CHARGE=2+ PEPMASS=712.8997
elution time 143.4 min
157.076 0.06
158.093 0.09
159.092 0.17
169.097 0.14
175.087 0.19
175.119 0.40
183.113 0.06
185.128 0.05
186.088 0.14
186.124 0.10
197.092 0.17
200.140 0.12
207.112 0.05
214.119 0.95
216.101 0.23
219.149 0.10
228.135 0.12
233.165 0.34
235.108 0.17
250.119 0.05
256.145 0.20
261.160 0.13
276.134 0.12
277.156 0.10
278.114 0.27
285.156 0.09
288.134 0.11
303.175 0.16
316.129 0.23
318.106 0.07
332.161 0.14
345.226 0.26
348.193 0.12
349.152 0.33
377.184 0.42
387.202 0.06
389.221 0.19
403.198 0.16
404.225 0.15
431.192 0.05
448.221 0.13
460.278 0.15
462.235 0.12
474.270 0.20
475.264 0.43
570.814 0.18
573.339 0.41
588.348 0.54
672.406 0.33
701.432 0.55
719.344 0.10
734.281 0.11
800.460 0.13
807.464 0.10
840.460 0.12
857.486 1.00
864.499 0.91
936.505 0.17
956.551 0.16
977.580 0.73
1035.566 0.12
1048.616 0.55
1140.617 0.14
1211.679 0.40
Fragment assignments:
175.119 → y1+
303.175 → y3+
404.225 → y4+
475.264 → y5+
588.348 → y6+
701.432 → y7+
864.499 → y8+
977.580 → y9+
1048.616 → y10+
1211.679 → y11+
214.119 → b2+
377.184 → b3+
448.221 → b4+
158.093 → y1-NH3+
387.202 → y4-NH3+
197.092 → b2-NH3+
431.192 → b4-NH3+
186.124 → a2+
185.128 → AL internal
207.112 → YA-CO internal
235.108 → YA internal
250.119 → NY-CO internal
277.156 → LY internal
278.114 → NY internal
348.193 → YAL internal
349.152 → NYA internal
462.235 → NYAL internal
Potential peptides:
- VNYALYLLATGAR [0.65]
- VNYALYLIATGAR [0.30]
Precursor neutral mass: 1423.785 Da

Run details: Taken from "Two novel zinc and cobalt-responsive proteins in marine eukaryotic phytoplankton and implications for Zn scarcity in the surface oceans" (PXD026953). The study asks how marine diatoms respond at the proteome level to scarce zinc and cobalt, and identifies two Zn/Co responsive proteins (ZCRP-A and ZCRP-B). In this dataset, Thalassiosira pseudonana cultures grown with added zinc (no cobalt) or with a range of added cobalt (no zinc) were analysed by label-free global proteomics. The proteins were cleaved with trypsin. Acquisition instrument: Q Exactive.